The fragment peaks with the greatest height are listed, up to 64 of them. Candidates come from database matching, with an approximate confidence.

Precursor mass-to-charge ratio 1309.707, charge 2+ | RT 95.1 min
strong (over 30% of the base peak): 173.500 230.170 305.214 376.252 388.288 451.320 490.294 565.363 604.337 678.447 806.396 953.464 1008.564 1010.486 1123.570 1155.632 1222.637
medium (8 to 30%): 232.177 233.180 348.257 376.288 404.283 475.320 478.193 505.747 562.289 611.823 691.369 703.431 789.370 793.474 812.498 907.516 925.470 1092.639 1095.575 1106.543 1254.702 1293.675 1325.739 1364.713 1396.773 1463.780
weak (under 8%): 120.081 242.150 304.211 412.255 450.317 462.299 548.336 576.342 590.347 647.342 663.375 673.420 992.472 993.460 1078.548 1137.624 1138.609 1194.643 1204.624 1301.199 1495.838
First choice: (tmtpro)-ANNSDFGLVAAVFTNDINK(tmtpro) [high, 99%]
Modifications: a TMTpro tag on the N-terminus and a TMTpro tag on K19
Calculated mass: 2617.3997 Da
Explained intensity: 79%
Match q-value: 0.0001
Protein: Retinal dehydrogenase 2 (Aldh1a2, Q63639)
Taxon: Rattus norvegicus
Neutral mass: 2617.399 Da
Residues the ladder does not order: none
Assigned peaks: {"F immonium": 120.081, "int. VAA": 242.150, "tag ion": 305.214, "a1": 348.257, "b1": 376.252, "y1": 451.320, "a2": 462.299, "int. FTND": 478.193, "b2": 490.294, "y2-NH3": 548.336, "y2": 565.363, "a3": 576.342, "b3": 604.337, "y9++": 663.375, "y3": 678.447, "b4": 691.369, "b5-NH3": 789.370, "y4": 793.474, "b5": 806.396, "y5": 907.516, "a6": 925.470, "b6": 953.464, "b7-H2O": 992.472, "b7-NH3": 993.460, "y6": 1008.564, "b7": 1010.486, "a8": 1095.575, "b8-NH3": 1106.543, "b8": 1123.570, "y7-H2O": 1137.624, "y7-NH3": 1138.609, "y7": 1155.632, "a9": 1194.643, "b9-H2O": 1204.624, "b9": 1222.637, "y8": 1254.702, "b10": 1293.675, "prec-NH3++": 1301.199, "y9": 1325.739, "b11": 1364.713, "y10": 1396.773, "b12": 1463.780, "y11": 1495.838}

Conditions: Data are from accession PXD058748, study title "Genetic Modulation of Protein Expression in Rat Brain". The biological material was derived from Rattus norvegicus. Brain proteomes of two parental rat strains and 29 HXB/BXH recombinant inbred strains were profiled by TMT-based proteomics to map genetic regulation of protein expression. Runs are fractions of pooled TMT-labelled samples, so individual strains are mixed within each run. Sample details: material: whole brain. The proteins had been digested by trypsin. Data were collected with HCD fragmentation on Orbitrap Fusion.